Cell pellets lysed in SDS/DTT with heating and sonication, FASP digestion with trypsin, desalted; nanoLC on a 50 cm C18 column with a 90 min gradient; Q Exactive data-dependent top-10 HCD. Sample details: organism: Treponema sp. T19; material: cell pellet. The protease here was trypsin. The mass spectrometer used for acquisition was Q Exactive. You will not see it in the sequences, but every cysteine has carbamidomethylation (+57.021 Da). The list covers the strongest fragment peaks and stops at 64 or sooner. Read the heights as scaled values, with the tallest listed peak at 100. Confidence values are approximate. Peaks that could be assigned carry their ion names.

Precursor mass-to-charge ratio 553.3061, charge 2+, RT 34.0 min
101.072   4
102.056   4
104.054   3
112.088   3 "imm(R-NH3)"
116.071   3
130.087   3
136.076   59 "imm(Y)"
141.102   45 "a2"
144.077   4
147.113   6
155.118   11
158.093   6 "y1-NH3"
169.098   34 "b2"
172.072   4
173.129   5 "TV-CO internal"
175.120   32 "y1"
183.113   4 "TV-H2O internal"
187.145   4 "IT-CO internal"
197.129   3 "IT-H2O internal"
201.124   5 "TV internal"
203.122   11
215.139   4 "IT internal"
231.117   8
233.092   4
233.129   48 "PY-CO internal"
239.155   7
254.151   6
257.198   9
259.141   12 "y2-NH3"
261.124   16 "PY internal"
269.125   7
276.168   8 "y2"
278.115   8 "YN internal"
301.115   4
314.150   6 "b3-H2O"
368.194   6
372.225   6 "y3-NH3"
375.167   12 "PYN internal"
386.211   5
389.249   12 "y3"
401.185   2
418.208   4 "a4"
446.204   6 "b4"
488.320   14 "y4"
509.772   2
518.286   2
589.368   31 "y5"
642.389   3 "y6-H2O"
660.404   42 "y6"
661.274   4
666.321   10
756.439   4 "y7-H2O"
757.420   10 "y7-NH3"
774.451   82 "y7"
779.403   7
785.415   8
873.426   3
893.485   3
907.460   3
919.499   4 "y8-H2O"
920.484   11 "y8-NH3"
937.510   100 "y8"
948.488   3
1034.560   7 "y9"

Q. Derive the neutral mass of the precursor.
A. A neutral mass of 1104.598 Da follows from (m/z − 1.00728) × 2.

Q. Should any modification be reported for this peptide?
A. No, nothing to report.

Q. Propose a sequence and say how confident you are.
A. APYNATVITR - 0.99

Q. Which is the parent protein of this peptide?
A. Glutamyl-tRNA(Gln) amidotransferase subunit A (gatA, A0AA87TEE6, Treponema medium), residues 105 to 114; the same sequence is also encoded elsewhere (other genes: 1).

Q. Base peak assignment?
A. What appears at m/z 937.510 is y8, namely the last 8 residues (YNATVITR), charge 1+.

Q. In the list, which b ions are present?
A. b2 and b4.

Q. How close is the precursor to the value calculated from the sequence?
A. From the calculated m/z, 553.3037, an error of +4.4 ppm follows.